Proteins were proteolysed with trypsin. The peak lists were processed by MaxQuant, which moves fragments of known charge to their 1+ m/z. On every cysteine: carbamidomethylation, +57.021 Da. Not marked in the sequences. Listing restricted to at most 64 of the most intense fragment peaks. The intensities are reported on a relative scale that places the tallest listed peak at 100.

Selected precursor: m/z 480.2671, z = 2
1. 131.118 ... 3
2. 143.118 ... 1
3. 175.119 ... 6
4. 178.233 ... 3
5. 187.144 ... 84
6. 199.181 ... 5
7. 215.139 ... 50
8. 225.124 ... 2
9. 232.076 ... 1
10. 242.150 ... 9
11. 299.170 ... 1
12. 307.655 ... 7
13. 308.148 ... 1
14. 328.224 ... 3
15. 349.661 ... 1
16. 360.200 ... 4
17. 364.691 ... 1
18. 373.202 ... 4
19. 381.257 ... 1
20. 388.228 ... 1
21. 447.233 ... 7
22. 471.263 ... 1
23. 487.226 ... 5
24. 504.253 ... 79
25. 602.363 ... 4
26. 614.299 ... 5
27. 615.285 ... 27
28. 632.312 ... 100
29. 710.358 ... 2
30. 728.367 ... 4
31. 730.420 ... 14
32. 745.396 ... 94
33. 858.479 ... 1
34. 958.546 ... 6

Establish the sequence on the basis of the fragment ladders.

The precursor at m/z 480.2671, charge 2+, has a neutral mass of 958.520 Da.

y ladder (C-terminus first), start = water + proton (19.018):
y1 175.119: +156.101 = R
y3 360.200: +185.081 = a gap that fits A + N, or G + Q (order open)
y4 447.233: +87.033 = S
y5 504.253: +57.020 = G
y6 632.312: +128.059 = Q
y7 745.396: +113.084 = L/I
y8 858.479: +113.083 = L/I
Intact peptide (MH+) less the final y ion: 101.05 = T

Here is the b series, read from the N-terminus and starting from a proton (1.007):
b2 215.139: +214.132 = a gap that fits L/I + T (order open)
b3 328.224: +113.085 = L/I

Reading, N- to C-terminus: TLLQGS<185.081>R (unresolved stretches are given as masses). L = Leu or Ile.

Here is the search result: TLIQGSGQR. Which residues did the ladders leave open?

Gap 185.081 -> GQ (185.080)
Total: 958.520 Da calculated, 958.520 Da from the precursor.

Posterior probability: 99%
Assigned peaks: 175.119 is y1 | 187.144 is a2 | 215.139 is b2 | 242.150 is internal IQ | 299.170 is internal IQG | 307.655 is y6-H2O 2+ | 308.148 is y6-NH3 2+ | 328.224 is b3 | 360.200 is y3 | 364.691 is y7-NH3 2+ | 373.202 is y7 2+ | 447.233 is y4 | 471.263 is precursor-H2O 2+ | 487.226 is y5-NH3 | 504.253 is y5 | 614.299 is y6-H2O | 615.285 is y6-NH3 | 632.312 is y6 | 728.367 is y7-NH3 | 745.396 is y7 | 858.479 is y8